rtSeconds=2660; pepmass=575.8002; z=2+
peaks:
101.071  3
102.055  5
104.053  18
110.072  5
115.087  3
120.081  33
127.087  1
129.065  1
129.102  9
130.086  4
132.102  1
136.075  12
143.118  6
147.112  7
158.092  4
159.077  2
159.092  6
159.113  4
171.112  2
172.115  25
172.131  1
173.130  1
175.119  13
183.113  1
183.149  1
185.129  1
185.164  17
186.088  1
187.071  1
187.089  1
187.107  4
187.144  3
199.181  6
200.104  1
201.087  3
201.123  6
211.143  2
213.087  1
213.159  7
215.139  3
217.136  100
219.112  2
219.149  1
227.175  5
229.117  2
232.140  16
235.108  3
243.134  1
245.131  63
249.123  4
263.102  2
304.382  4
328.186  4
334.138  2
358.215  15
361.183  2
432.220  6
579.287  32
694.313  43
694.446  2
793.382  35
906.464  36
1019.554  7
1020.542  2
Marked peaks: y1 175.119; y2 232.140; y3 361.183; y4 432.220; y5 579.287; y6 694.313; y7 793.382; y8 906.464; y9 1019.554; b2 245.131; b3 358.215; y1-NH3 158.092; a2 217.136; internal EG-CO 159.077; internal LV-CO 185.164; internal EG 187.071; internal LL-CO 199.181; internal AE 201.087; internal LV 213.159; internal FA 219.112; internal LL 227.175; internal DF-CO 235.108; internal DF 263.102; internal LVD 328.186; internal DFA 334.138; Imm-E 102.055; Imm-M 104.053; Imm-F 120.081
Candidate peptides:
* MLLVDFAEGR [near certain, 99%]
Molecular formula: C51H83N13O15S; Calculated mass: 1149.5852 Da; Mass error: +0.5 ppm; Share of listed intensity explained: 78%; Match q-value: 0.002; Protein: Glutamate synthase (NADPH) (PCOR1329_LOCUS4372, A0ABN9PR40); Precursor neutral mass: 1149.586 Da; Residues the ladder does not order: none

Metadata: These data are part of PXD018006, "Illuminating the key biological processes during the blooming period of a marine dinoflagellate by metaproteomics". The sample was prepared from Prorocentrum donghaiense. Metaproteomic comparison of field-collected cells of the bloom-forming marine dinoflagellate Prorocentrum donghaiense at non-bloom, mid-bloom and late-bloom stages, asking how high biomass growth is sustained under low CO2 and inorganic nutrients. The deposited runs appear to be high-pH fractions of peptide samples. Sample details: material: cells (field phytoplankton); setting: coastal sea, dinoflagellate bloom area; extract: tryptic peptides, high-pH reversed-phase fraction. Digest: trypsin. Measured on Q Exactive HF (HCD).